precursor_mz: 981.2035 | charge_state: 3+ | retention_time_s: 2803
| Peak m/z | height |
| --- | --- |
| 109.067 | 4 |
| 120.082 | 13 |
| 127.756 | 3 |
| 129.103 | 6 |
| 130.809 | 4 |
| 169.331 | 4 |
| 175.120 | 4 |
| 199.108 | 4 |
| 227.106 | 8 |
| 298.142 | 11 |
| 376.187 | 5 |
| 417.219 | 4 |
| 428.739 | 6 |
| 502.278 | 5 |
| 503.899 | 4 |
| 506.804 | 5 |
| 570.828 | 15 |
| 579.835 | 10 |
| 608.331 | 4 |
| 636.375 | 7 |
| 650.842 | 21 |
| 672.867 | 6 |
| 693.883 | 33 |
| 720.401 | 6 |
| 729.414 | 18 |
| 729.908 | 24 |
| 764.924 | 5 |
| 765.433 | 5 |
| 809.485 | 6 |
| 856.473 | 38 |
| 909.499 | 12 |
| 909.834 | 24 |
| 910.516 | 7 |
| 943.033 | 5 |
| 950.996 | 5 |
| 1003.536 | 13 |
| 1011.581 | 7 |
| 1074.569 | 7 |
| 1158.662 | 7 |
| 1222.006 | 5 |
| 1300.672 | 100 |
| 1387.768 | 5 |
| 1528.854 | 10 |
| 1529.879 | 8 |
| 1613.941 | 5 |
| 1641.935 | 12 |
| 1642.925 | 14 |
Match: LLTRPEVTTFLDAAIPEAFPQAQGSLR (0.90)
Modified residues: none
Monoisotopic mass: 2940.5709 Da
Error: +6.0 ppm
Backbone bonds with an ion: 12 of 26
Source protein: Glutamine amidotransferase type-2 domain-containing protein (C3Y92_20010, A0A4P6HRS6)
Neutral mass: 2940.589 Da
Stretches of unproven order: L1-V7, P16-E17, P20-L26
Peaks accounted for:
- 120.082: immonium F
- 175.120: y1
- 199.108: PE-28 internal
- 227.106: PE internal
- 298.142: PEA internal
- 376.187: FLD internal
- 428.739: y8^2+
- 502.278: y9^2+
- 570.828: b10-18^2+
- 579.835: b10^2+
- 636.375: b11^2+
- 650.842: y12^2+
- 693.883: b12^2+
- 720.401: b13-18^2+
- 729.414: b13^2+
- 764.924: b14^2+
- 809.485: b7
- 856.473: y8
- 1003.536: y9
- 1011.581: b9
- 1074.569: y10
- 1158.662: b10
- 1300.672: y12
- 1528.854: b14
- 1613.941: a15
- 1641.935: b15
- 1642.925: b15 iso1

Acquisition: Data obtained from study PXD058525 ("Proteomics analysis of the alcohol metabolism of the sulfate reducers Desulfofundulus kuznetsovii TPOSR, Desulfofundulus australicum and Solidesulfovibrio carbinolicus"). Recorded for this sample: material: cells; genotype: wild type; treatment: electron donor: methanol; dose: 20 mM; medium: sulfate basal medium with cobalt and vitamin B12; time: mid-exponential phase. Protein digestion was performed with trypsin. Fragmentation by HCD; spectra measured on Orbitrap Exploris 480.